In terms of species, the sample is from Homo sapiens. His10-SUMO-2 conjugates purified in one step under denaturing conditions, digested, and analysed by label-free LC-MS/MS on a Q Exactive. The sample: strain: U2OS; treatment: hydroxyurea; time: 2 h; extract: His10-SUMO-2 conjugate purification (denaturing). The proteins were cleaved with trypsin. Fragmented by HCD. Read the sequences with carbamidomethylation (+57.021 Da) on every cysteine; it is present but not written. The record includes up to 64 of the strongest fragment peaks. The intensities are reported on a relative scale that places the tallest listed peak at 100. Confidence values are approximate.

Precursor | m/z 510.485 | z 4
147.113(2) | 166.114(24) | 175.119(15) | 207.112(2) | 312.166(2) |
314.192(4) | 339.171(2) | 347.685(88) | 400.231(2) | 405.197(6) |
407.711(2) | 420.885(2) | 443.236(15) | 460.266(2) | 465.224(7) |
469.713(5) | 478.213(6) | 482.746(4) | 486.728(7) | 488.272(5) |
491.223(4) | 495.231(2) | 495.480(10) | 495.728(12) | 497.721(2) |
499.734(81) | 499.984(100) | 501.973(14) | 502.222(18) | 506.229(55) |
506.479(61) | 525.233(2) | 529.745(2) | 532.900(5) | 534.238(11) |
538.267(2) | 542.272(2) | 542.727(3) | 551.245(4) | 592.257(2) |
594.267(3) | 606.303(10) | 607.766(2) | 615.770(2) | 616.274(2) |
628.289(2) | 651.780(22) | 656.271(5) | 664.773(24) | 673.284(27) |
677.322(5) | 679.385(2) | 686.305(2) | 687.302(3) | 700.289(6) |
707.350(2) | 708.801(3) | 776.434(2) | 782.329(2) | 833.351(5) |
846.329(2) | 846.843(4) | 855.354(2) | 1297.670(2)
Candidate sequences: {"(carb)-KRDREEDEEDAYERR": "near certain, 99%"}
Modifications: carbamylation on the N-terminus
Chemical formula: C80H127N29O34
Calculated monoisotopic mass: 2037.9100 Da
Bonds covered: 10 of 14
Measured neutral mass: 2037.911 Da
Order taken from the database: K1-D3, R4-E5, E6-D7
Fragment ions:
175.119 → y1 +R
166.114 → y2(2+) +R
460.266 → y3 +E
312.166 → y4(2+) +Y
347.685 → y5(2+) +A
405.197 → y6(2+) +D
534.238 → y8(2+) +EE
656.271 → y10(2+) +ED
532.900 → y12(3+) +RE
443.236 → b3 +(carb)-KRD
486.728 → b7(2+)
551.245 → b8(2+) +E
615.770 → b9(2+) +E
673.284 → b10(2+) +D
708.801 → b11(2+) +A
314.192 → y2-17
606.303 → y4-17
339.171 → y5-17(2+)
525.233 → y8-18(2+)
478.213 → b7-17(2+)
664.773 → b10-17(2+)
700.289 → b11-17(2+)
506.229 → precursor-17(4+)
506.479 → precursor-17(4+) 13C
616.274 → b9(2+) 13C